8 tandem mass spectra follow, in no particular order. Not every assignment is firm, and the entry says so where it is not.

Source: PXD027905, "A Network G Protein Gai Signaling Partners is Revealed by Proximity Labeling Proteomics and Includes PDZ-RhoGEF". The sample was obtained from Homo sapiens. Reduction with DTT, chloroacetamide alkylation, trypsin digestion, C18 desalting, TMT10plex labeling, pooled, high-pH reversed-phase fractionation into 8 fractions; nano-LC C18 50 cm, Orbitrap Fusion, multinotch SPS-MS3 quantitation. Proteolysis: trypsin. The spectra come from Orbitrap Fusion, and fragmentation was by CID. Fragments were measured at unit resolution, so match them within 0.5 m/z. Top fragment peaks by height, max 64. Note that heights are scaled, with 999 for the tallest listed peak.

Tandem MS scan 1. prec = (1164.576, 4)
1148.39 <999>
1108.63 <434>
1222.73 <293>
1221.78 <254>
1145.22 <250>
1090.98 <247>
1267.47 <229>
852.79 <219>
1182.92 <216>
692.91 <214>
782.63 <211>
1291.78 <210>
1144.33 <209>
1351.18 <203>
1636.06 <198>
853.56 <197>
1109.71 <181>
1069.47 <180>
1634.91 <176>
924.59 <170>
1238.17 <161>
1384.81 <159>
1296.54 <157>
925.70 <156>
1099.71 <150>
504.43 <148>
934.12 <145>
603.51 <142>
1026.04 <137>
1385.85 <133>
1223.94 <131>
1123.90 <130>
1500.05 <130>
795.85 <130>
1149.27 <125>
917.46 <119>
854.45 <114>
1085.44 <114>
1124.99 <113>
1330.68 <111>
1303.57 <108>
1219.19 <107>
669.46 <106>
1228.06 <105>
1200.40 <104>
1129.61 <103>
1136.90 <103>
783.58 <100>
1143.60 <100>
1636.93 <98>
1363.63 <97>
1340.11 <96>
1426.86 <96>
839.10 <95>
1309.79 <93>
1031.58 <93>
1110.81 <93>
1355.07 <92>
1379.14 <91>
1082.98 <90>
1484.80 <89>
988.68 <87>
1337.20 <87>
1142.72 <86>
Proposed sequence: [TMT6plex]-LGGIVLPNDGQC[Carbamidomethyl]HLENNM[Oxidation]YTMSHYYDYPSIAHLVQK[TMT6plex] isolated at M+3
Estimated probability: 35%
Alternative assignments: [TMT6plex]-LGGIVLPNDGQC[Carbamidomethyl]HLENN[Deamidated]M[Oxidation]YTMSHYYDYPSIAHLVQK[TMT6plex] isolated at M+2 (20%); [TMT6plex]-LGGIVLPNDGQC[Carbamidomethyl]HLENNMYTM[Oxidation]SHYYDYPSIAHLVQK[TMT6plex] isolated at M+3 (15%); [TMT6plex]-LGGIVLPN[Deamidated]DGQC[Carbamidomethyl]HLENNM[Oxidation]YTMSHYYDYPSIAHLVQK[TMT6plex] isolated at M+2 (10%); another sequence or form (20%)
Fragment assignments for the leading candidate:
| m/z | ion |
|---|---|
| 504.43 | y2 |
| 603.51 | y3 |
| 853.56 | y5 |
| 924.59 | y6 |
| 1221.78 | y9 |
| 1384.81 | y10 |
| 692.91 | y10 2+ |
| 1296.54 | y19 2+ |
| 669.46 | b5 |
| 782.63 | b6 |
| 1108.63 | b9 |
| 1634.91 | b26 2+ |
| 783.58 | b6 isotope |
| 854.45 | y5 isotope |
| 1109.71 | b9 isotope |
| 1385.85 | y10 isotope |

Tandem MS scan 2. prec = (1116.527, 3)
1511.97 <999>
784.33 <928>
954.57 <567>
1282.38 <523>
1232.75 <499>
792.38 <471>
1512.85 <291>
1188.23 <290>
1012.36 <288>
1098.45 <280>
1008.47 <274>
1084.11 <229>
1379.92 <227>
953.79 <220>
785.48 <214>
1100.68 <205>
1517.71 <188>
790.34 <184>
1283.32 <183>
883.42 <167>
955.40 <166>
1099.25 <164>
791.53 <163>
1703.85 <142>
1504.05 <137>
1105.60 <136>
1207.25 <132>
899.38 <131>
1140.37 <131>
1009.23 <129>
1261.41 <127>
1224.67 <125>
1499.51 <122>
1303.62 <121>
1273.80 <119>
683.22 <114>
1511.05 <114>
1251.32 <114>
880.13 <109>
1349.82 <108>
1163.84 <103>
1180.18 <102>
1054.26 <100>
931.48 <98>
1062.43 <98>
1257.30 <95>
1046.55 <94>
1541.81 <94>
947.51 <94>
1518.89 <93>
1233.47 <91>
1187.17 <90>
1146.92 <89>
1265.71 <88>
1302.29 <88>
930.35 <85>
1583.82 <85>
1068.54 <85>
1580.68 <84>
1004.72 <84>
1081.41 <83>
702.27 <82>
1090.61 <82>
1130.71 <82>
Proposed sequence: [TMT6plex]-MDLIDLEDETIDAEVM[Oxidation]NSLAVTMDDFR isolated at M+1
Estimated probability: 90%
Alternative assignments: none close
Modified residues: a TMT 6/10/11-plex tag on the N-terminus and oxidation on M16
Calculated mass: 3345.5505 Da
Cleavages seen: 9 of 26
Fragment assignments:
| m/z | ion |
|---|---|
| 683.22 | y5 |
| 784.33 | y6 |
| 883.42 | y7 |
| 954.57 | y8 |
| 1265.71 | y22 2+ |
| 1379.92 | y24 2+ |
| 1303.62 | b9 |
| 1517.71 | b11 |
| 1703.85 | b13 |
| 1232.75 | b20 2+ |
| 1282.38 | b21 2+ |
| 1188.23 | b19-H2O 2+ |
| 785.48 | y6 isotope |
| 955.40 | y8 isotope |
| 1518.89 | b11 isotope |

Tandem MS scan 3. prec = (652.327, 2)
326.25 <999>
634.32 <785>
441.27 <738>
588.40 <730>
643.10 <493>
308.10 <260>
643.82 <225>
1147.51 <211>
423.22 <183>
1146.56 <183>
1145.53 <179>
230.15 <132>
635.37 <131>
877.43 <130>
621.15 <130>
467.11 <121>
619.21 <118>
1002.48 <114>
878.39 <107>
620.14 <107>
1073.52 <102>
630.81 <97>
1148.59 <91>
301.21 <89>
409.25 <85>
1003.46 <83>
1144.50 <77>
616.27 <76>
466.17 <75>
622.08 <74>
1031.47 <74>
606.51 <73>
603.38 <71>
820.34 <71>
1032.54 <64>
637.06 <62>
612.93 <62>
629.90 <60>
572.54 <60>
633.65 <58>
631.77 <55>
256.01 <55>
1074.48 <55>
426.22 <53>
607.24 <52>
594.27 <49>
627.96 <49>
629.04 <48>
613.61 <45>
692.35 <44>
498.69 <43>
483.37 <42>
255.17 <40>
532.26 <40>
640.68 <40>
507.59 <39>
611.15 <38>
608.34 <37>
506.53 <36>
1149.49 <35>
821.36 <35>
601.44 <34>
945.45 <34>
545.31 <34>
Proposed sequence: [TMT6plex]-AGSSC[Carbamidomethyl]QGPGPR isolated at M+1
Estimated probability: 90%
Alternative assignments: none close
Modified residues: a TMT 6/10/11-plex tag on the N-terminus and carbamidomethylation on C5
Calculated mass: 1301.6349 Da
Cleavages seen: 7 of 10
Fragment assignments:
| m/z | ion |
|---|---|
| 426.22 | y4 |
| 483.37 | y5 |
| 945.45 | y9 |
| 1002.48 | y10 |
| 301.21 | b1 |
| 532.26 | b4 |
| 692.35 | b5 |
| 820.34 | b6 |
| 877.43 | b7 |
| 1031.47 | b9 |
| 255.17 | y2-NH3 |
| 409.25 | y4-NH3 |
| 466.17 | y5-NH3 |
| 594.27 | y6-NH3 |
| 643.10 | prec-H2O 2+ |
| 821.36 | b6 isotope |
| 1003.46 | y10 isotope |

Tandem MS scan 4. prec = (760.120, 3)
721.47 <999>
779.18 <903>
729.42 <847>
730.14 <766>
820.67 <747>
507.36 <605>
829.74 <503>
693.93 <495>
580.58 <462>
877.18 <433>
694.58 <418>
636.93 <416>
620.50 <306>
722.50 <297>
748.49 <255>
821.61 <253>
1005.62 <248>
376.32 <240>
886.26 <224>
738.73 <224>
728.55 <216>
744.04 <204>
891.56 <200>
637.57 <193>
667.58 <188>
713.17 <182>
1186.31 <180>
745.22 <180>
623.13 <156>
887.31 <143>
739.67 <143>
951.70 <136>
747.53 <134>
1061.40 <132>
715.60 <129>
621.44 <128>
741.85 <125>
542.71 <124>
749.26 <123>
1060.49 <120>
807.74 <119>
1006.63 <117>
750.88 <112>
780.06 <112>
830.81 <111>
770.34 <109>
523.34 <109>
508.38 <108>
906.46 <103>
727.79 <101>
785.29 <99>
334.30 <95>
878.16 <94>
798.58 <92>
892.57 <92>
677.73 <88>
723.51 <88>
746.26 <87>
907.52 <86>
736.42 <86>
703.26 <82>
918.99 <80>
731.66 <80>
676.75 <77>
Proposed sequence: [TMT6plex]-K[TMT6plex]ELSENINAVTLMK[TMT6plex] isolated at M+1
Estimated probability: 99%
Alternative assignments: none close
Modified residues: a TMT 6/10/11-plex tag on the N-terminus, a TMT 6/10/11-plex tag on K1 and a TMT 6/10/11-plex tag on K14
Calculated mass: 2276.3382 Da
Cleavages seen: 9 of 13
Fragment assignments:
| m/z | ion |
|---|---|
| 376.32 | y1 |
| 507.36 | y2 |
| 620.50 | y3 |
| 721.47 | y4 |
| 891.56 | y6 |
| 1005.62 | y7 |
| 523.34 | b5 2+ |
| 580.58 | b6 2+ |
| 636.93 | b7 2+ |
| 693.93 | b8 2+ |
| 729.42 | b9 2+ |
| 779.18 | b10 2+ |
| 886.26 | b12 2+ |
| 951.70 | b13 2+ |
| 877.18 | b12-H2O 2+ |
| 820.67 | y5 or b11-H2O 2+ |
| 829.74 | b11 2+ or b3 |
| 508.38 | y2 isotope |
| 621.44 | y3 isotope |
| 722.50 | y4 isotope |
| 892.57 | y6 isotope |
| 1006.63 | y7 isotope |

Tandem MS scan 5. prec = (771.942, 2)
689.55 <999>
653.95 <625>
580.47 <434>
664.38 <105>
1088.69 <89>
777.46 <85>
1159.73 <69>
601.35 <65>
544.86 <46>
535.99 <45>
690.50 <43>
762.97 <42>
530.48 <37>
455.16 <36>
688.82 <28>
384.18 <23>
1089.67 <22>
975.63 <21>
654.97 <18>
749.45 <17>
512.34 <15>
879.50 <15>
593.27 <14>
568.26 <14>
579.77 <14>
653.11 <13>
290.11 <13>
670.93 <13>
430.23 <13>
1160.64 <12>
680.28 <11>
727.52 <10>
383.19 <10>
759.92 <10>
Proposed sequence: [TMT6plex]-TVYALPTIAFAF
Estimated probability: 90%
Alternative assignments: none close
Modified residues: a TMT 6/10/11-plex tag on the N-terminus
Calculated mass: 1541.8697 Da
Cleavages seen: 6 of 11
Fragment assignments:
| m/z | ion |
|---|---|
| 384.18 | y3 |
| 455.16 | y4 |
| 568.26 | y5 |
| 430.23 | b2 |
| 664.38 | b4 |
| 777.46 | b5 |
| 975.63 | b7 |
| 1088.69 | b8 |
| 1159.73 | b9 |
| 762.97 | prec-H2O 2+ |
| 1089.67 | b8 isotope |
| 1160.64 | b9 isotope |

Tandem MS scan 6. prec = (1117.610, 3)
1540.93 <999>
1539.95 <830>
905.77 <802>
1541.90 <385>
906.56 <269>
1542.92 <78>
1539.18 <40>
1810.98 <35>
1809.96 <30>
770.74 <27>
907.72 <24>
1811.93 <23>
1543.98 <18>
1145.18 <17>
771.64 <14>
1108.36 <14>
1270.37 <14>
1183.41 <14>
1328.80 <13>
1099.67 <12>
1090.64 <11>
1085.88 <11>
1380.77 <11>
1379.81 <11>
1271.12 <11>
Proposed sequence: unassigned

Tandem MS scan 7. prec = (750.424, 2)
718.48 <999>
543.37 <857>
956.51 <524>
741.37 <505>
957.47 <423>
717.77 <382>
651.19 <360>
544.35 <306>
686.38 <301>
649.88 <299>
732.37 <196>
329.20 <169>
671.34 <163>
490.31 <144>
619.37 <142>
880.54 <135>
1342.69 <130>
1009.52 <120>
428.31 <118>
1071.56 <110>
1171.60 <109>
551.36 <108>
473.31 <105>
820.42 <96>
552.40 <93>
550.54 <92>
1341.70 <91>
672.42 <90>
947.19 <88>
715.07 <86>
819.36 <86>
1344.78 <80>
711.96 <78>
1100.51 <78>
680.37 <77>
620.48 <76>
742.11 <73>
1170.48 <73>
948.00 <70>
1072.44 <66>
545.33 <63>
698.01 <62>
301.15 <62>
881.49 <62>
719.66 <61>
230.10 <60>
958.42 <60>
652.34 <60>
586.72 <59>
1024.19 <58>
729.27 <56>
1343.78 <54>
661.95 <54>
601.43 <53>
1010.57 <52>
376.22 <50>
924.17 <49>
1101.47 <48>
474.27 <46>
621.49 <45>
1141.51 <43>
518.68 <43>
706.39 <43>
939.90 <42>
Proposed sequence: [TMT6plex]-VVDHAEENK[TMT6plex] isolated at M+1
Estimated probability: 90%
Alternative assignments: none close
Modified residues: a TMT 6/10/11-plex tag on the N-terminus and a TMT 6/10/11-plex tag on K9
Calculated mass: 1497.8193 Da
Cleavages seen: 7 of 8
Fragment assignments:
| m/z | ion |
|---|---|
| 376.22 | y1 |
| 490.31 | y2 |
| 619.37 | y3 |
| 819.36 | y5 |
| 956.51 | y6 |
| 1071.56 | y7 |
| 1170.48 | y8 |
| 329.20 | b1 |
| 428.31 | b2 |
| 543.37 | b3 |
| 680.37 | b4 |
| 880.54 | b6 |
| 1009.52 | b7 |
| 473.31 | y2-NH3 |
| 601.43 | y3-H2O |
| 301.15 | a1 |
| 741.37 | prec-H2O 2+ |
| 474.27 | y2-NH3 isotope |
| 544.35 | b3 isotope |
| 620.48 | y3 isotope |
| 881.49 | b6 isotope |
| 1010.57 | b7 isotope |
| 1072.44 | y7 isotope |

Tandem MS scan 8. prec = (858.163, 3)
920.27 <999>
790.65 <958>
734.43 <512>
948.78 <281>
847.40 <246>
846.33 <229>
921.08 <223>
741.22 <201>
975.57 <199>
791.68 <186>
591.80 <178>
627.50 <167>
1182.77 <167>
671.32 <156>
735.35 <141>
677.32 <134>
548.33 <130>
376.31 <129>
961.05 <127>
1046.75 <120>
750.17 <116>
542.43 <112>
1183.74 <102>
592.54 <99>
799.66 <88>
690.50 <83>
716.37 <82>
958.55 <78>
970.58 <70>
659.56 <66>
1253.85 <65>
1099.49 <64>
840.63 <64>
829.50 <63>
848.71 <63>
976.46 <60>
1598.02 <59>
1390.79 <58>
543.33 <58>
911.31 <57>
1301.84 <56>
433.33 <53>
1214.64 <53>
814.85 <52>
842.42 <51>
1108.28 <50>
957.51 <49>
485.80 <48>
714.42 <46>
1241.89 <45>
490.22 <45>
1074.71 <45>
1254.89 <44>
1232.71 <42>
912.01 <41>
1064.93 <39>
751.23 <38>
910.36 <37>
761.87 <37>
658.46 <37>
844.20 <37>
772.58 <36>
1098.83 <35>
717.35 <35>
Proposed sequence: [TMT6plex]-IFPAALQLVASGTVQLGEN[Deamidated]GK[TMT6plex]
Estimated probability: 98%
Alternative assignments: none close
Modified residues: a TMT 6/10/11-plex tag on the N-terminus, deamidation on N19 and a TMT 6/10/11-plex tag on K21
Calculated mass: 2571.4678 Da
Cleavages seen: 16 of 20
Fragment assignments:
| m/z | ion |
|---|---|
| 376.31 | y1 |
| 433.33 | y2 |
| 548.33 | y3 |
| 677.32 | y4 |
| 734.43 | y5 |
| 847.40 | y6 |
| 975.57 | y7 |
| 1074.71 | y8 |
| 1232.71 | y10 |
| 1390.79 | y12 |
| 490.22 | b2 |
| 658.46 | b4 |
| 842.42 | b6 |
| 970.58 | b7 |
| 542.43 | b8 2+ |
| 1182.77 | b9 |
| 1253.85 | b10 |
| 627.50 | b10 2+ |
| 671.32 | b11 2+ |
| 750.17 | b13 2+ |
| 1598.02 | b14 |
| 799.66 | b14 2+ |
| 920.27 | b16 2+ |
| 948.78 | b17 2+ |
| 716.37 | y5-H2O |
| 829.50 | y6-H2O |
| 957.51 | y7-H2O |
| 1214.64 | y10-H2O |
| 690.50 | b12-H2O 2+ |
| 741.22 | b13-H2O 2+ |
| 790.65 | b14-H2O 2+ |
| 735.35 | y5 isotope |
| 976.46 | y7 isotope |
| 1183.74 | b9 isotope |
| 1254.89 | b10 isotope |